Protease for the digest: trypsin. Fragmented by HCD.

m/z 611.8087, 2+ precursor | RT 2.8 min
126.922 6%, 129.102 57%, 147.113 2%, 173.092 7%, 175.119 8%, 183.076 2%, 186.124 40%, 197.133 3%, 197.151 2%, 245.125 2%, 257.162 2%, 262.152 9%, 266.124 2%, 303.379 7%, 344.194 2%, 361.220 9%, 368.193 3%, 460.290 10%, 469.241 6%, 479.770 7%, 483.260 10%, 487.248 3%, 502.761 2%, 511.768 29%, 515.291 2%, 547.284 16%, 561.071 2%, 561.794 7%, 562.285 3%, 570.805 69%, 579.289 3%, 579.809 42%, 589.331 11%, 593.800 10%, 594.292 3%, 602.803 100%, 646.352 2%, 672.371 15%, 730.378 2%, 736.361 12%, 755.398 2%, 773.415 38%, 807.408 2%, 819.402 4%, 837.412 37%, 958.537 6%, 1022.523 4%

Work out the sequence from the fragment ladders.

From precursor m/z 611.8087 and charge 2+, the neutral mass comes to 1221.603 Da.

y series from the C-terminal end, starting value H2O + H+ (19.018):
y1 175.119: +156.101 = R
y2 262.152: +87.033 = S
y3 361.220: +99.068 = V
y4 460.290: +99.070 = V
y5 589.331: +129.041 = E
y6 736.361: +147.030 = M(+15.99)
y7 837.412: +101.051 = T
y9 1022.523: +185.111 = a gap that could be G + K
Gap from the last y ion to MH+: 200.09 = a gap that could be A + E

Together the steps give [200.09][185.111]TM(ox)EVVSR, with each open stretch written as its mass.

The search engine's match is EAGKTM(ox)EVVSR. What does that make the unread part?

EA weighs 200.080, for the gap of 200.09.
GK weighs 185.116, for the gap of 185.111.
Its calculated mass is 1221.602 Da, and the precursor gives 1221.603.

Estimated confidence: very high
Explained peaks: parent-18^2 (602.803), parent-64^2 (579.809), internal-GK (186.124), y7-64 (773.415), y7 (837.412), y9^2 (511.768), y10^2 (547.284), y6-64 (672.371), y6 (736.361), y5 (589.331), y8^2 (483.260), y4 (460.290), y3 (361.220), y2 (262.152), y1 (175.119), y9-64^2 (479.770), a2 (173.092), y9-64 (958.537), b5-18 (469.241), y9 (1022.523), y7-18 (819.402), b5 (487.248), b4-18 (368.193), y9-18^2 (502.761), y2-17 (245.125), y10-64^2 (515.291), y3-17 (344.194), b2-18 (183.076), internal-AGK (257.162)